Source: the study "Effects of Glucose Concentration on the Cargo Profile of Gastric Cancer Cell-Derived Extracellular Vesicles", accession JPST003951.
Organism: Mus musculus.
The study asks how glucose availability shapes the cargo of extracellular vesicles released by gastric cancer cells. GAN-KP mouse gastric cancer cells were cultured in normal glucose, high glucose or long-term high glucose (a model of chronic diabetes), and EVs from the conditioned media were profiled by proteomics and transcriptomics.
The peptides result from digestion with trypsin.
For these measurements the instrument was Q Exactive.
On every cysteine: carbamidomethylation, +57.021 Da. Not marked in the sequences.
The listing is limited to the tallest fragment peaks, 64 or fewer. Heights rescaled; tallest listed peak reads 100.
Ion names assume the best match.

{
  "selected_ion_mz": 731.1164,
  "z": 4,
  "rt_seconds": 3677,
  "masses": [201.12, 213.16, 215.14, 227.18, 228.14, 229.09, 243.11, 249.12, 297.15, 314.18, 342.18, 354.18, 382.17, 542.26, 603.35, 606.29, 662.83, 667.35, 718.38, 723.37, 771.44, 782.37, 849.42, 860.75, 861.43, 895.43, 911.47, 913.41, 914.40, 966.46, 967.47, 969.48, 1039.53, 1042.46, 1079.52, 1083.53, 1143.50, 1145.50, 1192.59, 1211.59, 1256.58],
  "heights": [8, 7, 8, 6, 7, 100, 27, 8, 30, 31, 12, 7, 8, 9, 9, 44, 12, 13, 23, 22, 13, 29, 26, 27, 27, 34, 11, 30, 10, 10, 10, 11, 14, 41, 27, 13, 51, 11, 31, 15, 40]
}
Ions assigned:
m/z 667.35: y6
m/z 782.37: y7 +D
m/z 913.41: y8 +M
m/z 1042.46: y9 +E
m/z 1143.50: y10 +T
m/z 1256.58: y11 +L
m/z 860.75: y25³⁺
m/z 229.09: b3 +GGN
m/z 342.18: b4 +I
m/z 297.15: y5-NH3²⁺
m/z 718.38: y7-CH4SO
m/z 849.42: y8-CH4SO
m/z 1192.59: y11-CH4SO
m/z 1039.53: y18-NH3²⁺
m/z 382.17: b5-NH3
m/z 314.18: a4
m/z 213.16: internal-VI
m/z 215.14: internal-LT
m/z 227.18: internal-IL
m/z 228.14: internal-NI
m/z 243.11: internal-NQ
Candidate: GGNIGDGGGAADRVINQILTEMDGM[Oxidation]STKK
P(correct): 0.90
Mods: oxidation on M25; Chemical formula: C118H201N37O45S2; Calculated mass: 2920.4019 Da; Mass error: +11.8 ppm; Share of listed intensity explained: 64%; Bonds covered: 8 of 28; From protein: Transitional endoplasmic reticulum ATPase (Vcp, Q01853)